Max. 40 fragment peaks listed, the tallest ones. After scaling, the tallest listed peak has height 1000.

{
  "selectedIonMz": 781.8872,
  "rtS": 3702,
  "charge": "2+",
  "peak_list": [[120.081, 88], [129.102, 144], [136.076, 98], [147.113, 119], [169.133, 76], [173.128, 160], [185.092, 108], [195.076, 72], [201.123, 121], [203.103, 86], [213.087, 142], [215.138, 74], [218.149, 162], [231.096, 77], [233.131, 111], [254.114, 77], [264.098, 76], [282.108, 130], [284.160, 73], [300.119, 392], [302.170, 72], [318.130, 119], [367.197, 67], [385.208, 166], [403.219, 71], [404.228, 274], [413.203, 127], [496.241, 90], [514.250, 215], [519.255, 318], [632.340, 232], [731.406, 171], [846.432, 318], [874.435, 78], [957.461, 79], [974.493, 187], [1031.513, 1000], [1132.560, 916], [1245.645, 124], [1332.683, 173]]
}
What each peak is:
147.113	y1 +K
218.149	y2 +A
404.228	y3 +W
519.255	y4 +D
632.340	y5 +I
731.406	y6 +V
846.432	y7 +D
974.493	y8 +Q
1031.513	y9 +G
1132.560	y10 +T
1245.645	y11 +L
1332.683	y12 +S
231.096	b2 +ET
318.130	b3 +S
129.102	y1-H2O
201.123	y2-NH3
957.461	y8-NH3
213.087	b2-H2O
300.119	b3-H2O
413.203	b4-H2O
514.250	b5-H2O
203.103	a2
215.138	int(LT)
284.160	int(TSL-H2O)
302.170	int(TSL)
403.219	int(TSLT)
Likeliest peptide: ETSLTGQDVIDWAK (99%)
Modified residues: none
Elemental formula: C68H107N17O25
Theoretical neutral mass: 1561.7624 Da
Backbone bonds with an ion: 12 of 13
Source protein: Rhodanese domain-containing protein (SMACR_02292, A0A8S8ZIZ9)
Order not shown by the fragments: E1-T2

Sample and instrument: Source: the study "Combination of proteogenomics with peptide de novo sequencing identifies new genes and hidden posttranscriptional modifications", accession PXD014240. Sample organism: Sordaria macrospora. Experimental condition: strain: R19027 (wild type); genotype: wild type; genome: PRJNA391581; material: mycelium; time: 7 days; medium: BMM liquid medium; method: trypsin digestion, pH 8. Cleaved with trypsin.